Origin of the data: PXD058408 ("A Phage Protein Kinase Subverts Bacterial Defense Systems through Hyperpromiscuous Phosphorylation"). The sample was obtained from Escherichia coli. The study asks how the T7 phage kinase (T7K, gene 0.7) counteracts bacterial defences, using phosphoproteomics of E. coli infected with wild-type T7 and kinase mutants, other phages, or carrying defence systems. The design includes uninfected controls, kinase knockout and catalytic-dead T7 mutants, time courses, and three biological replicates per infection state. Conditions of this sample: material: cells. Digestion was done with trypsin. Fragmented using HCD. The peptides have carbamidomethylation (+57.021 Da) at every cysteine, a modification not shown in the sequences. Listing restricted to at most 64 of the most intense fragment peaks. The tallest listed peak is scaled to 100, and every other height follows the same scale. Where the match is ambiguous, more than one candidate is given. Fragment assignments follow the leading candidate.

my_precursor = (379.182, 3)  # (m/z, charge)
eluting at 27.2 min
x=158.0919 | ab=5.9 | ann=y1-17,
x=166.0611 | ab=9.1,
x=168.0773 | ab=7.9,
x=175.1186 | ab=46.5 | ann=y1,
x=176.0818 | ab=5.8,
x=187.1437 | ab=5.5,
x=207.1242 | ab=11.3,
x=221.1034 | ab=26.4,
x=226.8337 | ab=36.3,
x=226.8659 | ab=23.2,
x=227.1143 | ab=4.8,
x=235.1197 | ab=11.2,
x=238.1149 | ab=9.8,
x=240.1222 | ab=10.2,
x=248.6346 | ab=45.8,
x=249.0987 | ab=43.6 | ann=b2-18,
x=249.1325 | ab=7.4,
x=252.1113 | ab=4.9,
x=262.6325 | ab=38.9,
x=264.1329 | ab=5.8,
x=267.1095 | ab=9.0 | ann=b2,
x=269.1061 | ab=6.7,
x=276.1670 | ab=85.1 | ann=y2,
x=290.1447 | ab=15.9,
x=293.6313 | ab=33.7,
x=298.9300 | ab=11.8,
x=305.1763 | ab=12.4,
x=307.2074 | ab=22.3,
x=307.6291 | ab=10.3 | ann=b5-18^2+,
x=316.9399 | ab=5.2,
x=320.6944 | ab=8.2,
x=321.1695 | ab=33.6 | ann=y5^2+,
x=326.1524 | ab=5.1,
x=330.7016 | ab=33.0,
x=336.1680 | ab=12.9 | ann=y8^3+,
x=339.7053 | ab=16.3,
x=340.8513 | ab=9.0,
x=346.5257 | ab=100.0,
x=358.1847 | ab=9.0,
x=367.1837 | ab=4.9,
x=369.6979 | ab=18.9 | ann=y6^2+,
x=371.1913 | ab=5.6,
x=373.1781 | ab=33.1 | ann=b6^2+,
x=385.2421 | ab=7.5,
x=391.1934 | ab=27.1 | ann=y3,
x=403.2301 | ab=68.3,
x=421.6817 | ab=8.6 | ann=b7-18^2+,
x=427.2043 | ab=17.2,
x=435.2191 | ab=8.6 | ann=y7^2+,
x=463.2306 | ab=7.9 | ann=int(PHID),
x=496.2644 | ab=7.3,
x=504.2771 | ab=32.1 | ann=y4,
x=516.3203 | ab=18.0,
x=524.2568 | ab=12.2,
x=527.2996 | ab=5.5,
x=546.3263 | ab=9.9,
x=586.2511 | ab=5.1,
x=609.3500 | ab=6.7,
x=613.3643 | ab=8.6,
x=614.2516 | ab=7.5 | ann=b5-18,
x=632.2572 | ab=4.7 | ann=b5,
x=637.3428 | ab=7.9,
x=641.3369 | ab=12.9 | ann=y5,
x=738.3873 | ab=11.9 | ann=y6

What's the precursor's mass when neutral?
Applying (m/z − 1.00728) × 3 yields 1134.524 Da.

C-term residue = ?
Arginine, i.e. R.

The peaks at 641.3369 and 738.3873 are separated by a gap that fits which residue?
Between the peaks lies a gap of 97.0504, matching proline (P), for which the residue mass is 97.0528.

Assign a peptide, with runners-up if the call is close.
EHMPHIDTR [99%]